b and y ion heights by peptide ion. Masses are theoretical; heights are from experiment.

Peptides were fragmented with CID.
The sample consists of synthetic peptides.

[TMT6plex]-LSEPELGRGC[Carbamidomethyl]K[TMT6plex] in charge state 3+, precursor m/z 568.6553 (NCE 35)
MZ: 343.254 | i: 7 | assignment: b1
MZ: 375.218 | i: 1 | assignment: y4++
MZ: 376.276 | i: 7 | assignment: y1
MZ: 403.729 | i: 2 | assignment: y5++
MZ: 430.286 | i: 3 | assignment: b2
MZ: 460.271 | i: 100 | assignment: y6++
MZ: 524.792 | i: 3 | assignment: y7++
MZ: 536.306 | i: 7 | assignment: y2
MZ: 556.319 | i: 13 | assignment: b8++
MZ: 573.319 | i: 12 | assignment: y8++
MZ: 593.328 | i: 21 | assignment: y3
MZ: 637.840 | i: 2 | assignment: y9++
MZ: 664.845 | i: 5 | assignment: b10++
MZ: 681.356 | i: 24 | assignment: y10++
MZ: 785.424 | i: 36 | assignment: b5
MZ: 898.508 | i: 3 | assignment: b6
MZ: 955.530 | i: 2 | assignment: b7

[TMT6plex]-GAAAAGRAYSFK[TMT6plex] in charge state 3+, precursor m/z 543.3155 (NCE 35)
MZ: 262.176 | i: 3 | assignment: y2++
MZ: 287.192 | i: 11 | assignment: b1
MZ: 305.692 | i: 2 | assignment: y3++
MZ: 358.229 | i: 13 | assignment: b2
MZ: 376.276 | i: 75 | assignment: y1
MZ: 387.223 | i: 22 | assignment: y4++
MZ: 392.735 | i: 93 | assignment: b7++
MZ: 428.254 | i: 15 | assignment: b8++
MZ: 429.266 | i: 29 | assignment: b3
MZ: 500.303 | i: 100 | assignment: b4
MZ: 500.793 | i: 37 | assignment: y6++
MZ: 509.785 | i: 14 | assignment: b9++
MZ: 523.344 | i: 100 | assignment: y2
MZ: 529.303 | i: 19 | assignment: y7++
MZ: 553.301 | i: 6 | assignment: b10++
MZ: 564.822 | i: 10 | assignment: y8++
MZ: 571.340 | i: 51 | assignment: b5
MZ: 600.340 | i: 22 | assignment: y9++
MZ: 610.376 | i: 97 | assignment: y3
MZ: 626.835 | i: 16 | assignment: b11++
MZ: 628.362 | i: 29 | assignment: b6
MZ: 635.859 | i: 80 | assignment: y10++
MZ: 671.377 | i: 33 | assignment: y11++
MZ: 773.440 | i: 50 | assignment: y4
MZ: 784.463 | i: 2 | assignment: b7
MZ: 844.477 | i: 59 | assignment: y5
MZ: 855.500 | i: 1 | assignment: b8
MZ: 1018.563 | i: 2 | assignment: b9
MZ: 1199.673 | i: 1 | assignment: y9
MZ: 1252.664 | i: 4 | assignment: b11

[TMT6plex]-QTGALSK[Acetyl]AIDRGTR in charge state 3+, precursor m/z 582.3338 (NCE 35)
MZ: 175.119 | i: 4 | assignment: y1
MZ: 245.148 | i: 100 | assignment: y4++
MZ: 276.167 | i: 1 | assignment: y2
MZ: 302.662 | i: 1 | assignment: y5++
MZ: 333.188 | i: 11 | assignment: y3
MZ: 358.229 | i: 9 | assignment: b1
MZ: 359.204 | i: 3 | assignment: y6++
MZ: 394.722 | i: 3 | assignment: y7++
MZ: 459.276 | i: 3 | assignment: b2
MZ: 479.282 | i: 2 | assignment: b7++
MZ: 489.289 | i: 9 | assignment: y4
MZ: 514.801 | i: 8 | assignment: b8++
MZ: 516.298 | i: 8 | assignment: b3
MZ: 523.291 | i: 4 | assignment: y9++
MZ: 571.343 | i: 4 | assignment: b9++
MZ: 587.335 | i: 15 | assignment: b4
MZ: 604.316 | i: 2 | assignment: y5
MZ: 615.352 | i: 2 | assignment: y11++
MZ: 628.856 | i: 1 | assignment: b10++
MZ: 643.862 | i: 11 | assignment: y12++
MZ: 694.386 | i: 13 | assignment: y13++
MZ: 700.419 | i: 34 | assignment: b5
MZ: 706.907 | i: 8 | assignment: b11++
MZ: 717.400 | i: 1 | assignment: y6
MZ: 735.417 | i: 5 | assignment: b12++
MZ: 785.941 | i: 19 | assignment: b13++
MZ: 787.451 | i: 19 | assignment: b6
MZ: 788.437 | i: 6 | assignment: y7
MZ: 957.557 | i: 2 | assignment: b7
MZ: 958.543 | i: 3 | assignment: y8
MZ: 1028.594 | i: 7 | assignment: b8
MZ: 1141.678 | i: 2 | assignment: b9
MZ: 1256.705 | i: 27 | assignment: b10

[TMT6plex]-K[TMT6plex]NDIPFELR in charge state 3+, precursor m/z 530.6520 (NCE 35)
MZ: 175.119 | i: 4 | assignment: y1
MZ: 288.203 | i: 36 | assignment: y2
MZ: 294.218 | i: 1 | assignment: b1++
MZ: 331.187 | i: 1 | assignment: y5++
MZ: 351.239 | i: 2 | assignment: b2++
MZ: 408.753 | i: 100 | assignment: b3++
MZ: 465.295 | i: 21 | assignment: b4++
MZ: 513.821 | i: 3 | assignment: b5++
MZ: 587.428 | i: 9 | assignment: b1
MZ: 651.877 | i: 52 | assignment: b7++
MZ: 661.367 | i: 13 | assignment: y5
MZ: 708.419 | i: 9 | assignment: b8++
MZ: 774.451 | i: 19 | assignment: y6
MZ: 816.498 | i: 4 | assignment: b3
MZ: 929.582 | i: 5 | assignment: b4

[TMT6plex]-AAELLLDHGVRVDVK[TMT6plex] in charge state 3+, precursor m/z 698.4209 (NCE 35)
MZ: 301.207 | i: 2 | assignment: b1
MZ: 376.276 | i: 4 | assignment: y1
MZ: 472.808 | i: 1 | assignment: y6++
MZ: 475.344 | i: 13 | assignment: y2
MZ: 501.287 | i: 6 | assignment: b3
MZ: 569.848 | i: 100 | assignment: y8++
MZ: 575.327 | i: 2 | assignment: b9++
MZ: 590.371 | i: 2 | assignment: y3
MZ: 614.371 | i: 4 | assignment: b4
MZ: 624.861 | i: 1 | assignment: b10++
MZ: 627.362 | i: 2 | assignment: y9++
MZ: 683.904 | i: 2 | assignment: y10++
MZ: 727.455 | i: 4 | assignment: b5
MZ: 752.446 | i: 1 | assignment: b12++
MZ: 796.988 | i: 5 | assignment: y12++
MZ: 809.959 | i: 17 | assignment: b13++
MZ: 840.539 | i: 2 | assignment: b6
MZ: 859.494 | i: 2 | assignment: b14++
MZ: 861.509 | i: 1 | assignment: y13++
MZ: 897.028 | i: 4 | assignment: y14++
MZ: 955.566 | i: 44 | assignment: b7

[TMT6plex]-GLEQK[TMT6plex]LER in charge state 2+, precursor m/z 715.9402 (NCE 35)
MZ: 287.192 | i: 10 | assignment: b1
MZ: 304.162 | i: 6 | assignment: y2
MZ: 400.276 | i: 17 | assignment: b2
MZ: 417.246 | i: 4 | assignment: y3
MZ: 451.785 | i: 4 | assignment: y5++
MZ: 507.821 | i: 9 | assignment: b5++
MZ: 516.306 | i: 2 | assignment: y6++
MZ: 529.318 | i: 46 | assignment: b3
MZ: 564.363 | i: 13 | assignment: b6++
MZ: 572.848 | i: 10 | assignment: y7++
MZ: 628.884 | i: 100 | assignment: b7++
MZ: 657.377 | i: 14 | assignment: b4
MZ: 774.503 | i: 12 | assignment: y4
MZ: 902.562 | i: 48 | assignment: y5
MZ: 1014.635 | i: 6 | assignment: b5
MZ: 1031.605 | i: 12 | assignment: y6
MZ: 1127.719 | i: 18 | assignment: b6
MZ: 1144.689 | i: 10 | assignment: y7
MZ: 1256.761 | i: 96 | assignment: b7